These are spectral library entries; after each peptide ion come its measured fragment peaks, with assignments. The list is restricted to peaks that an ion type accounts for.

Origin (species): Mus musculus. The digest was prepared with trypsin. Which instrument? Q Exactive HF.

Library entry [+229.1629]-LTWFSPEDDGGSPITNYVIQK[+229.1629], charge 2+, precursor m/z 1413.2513
136.076	2	imm(Y)
183.150	9	int PI-CO
211.145	4	int PI
216.098	6	int TN
227.103	4	int PE
230.171	100	whole tag
260.140	2	int TW-CO
288.135	3	int TW
294.182	4	int PIT-H2O
312.192	6	int PIT
315.260	22	a1
342.130	6	int PED
343.255	42	b1
376.276	30	y1
379.162	2	int TNY
416.308	9	a2
426.237	4	int PITN
426.292	11	b2-H2O
444.303	58	b2
457.159	8	int PEDD
478.230	2	int TNYV
486.325	2	y2-H2O
487.307	9	y2-NH3
504.335	38	y2
514.177	2	int PEDDG
589.298	6	int PITNY
602.388	24	a3
612.373	7	b3-H2O
617.419	33	y3
630.383	38	b3
688.364	2	int PITNYV
716.488	14	y4
749.457	17	a4
777.451	35	b4
836.485	9	a5
846.474	5	b5-H2O
864.484	24	b5
879.550	9	y5
993.593	6	y6
1090.582	2	b7
1094.641	7	y7
1205.603	3	b8
1304.776	5	y9
1320.632	5	b9
1321.630	6	b9 iso1
1493.715	2	a12
1503.691	2	b12-H2O
1505.862	2	y12
1521.708	6	b12
ID confidence: 99%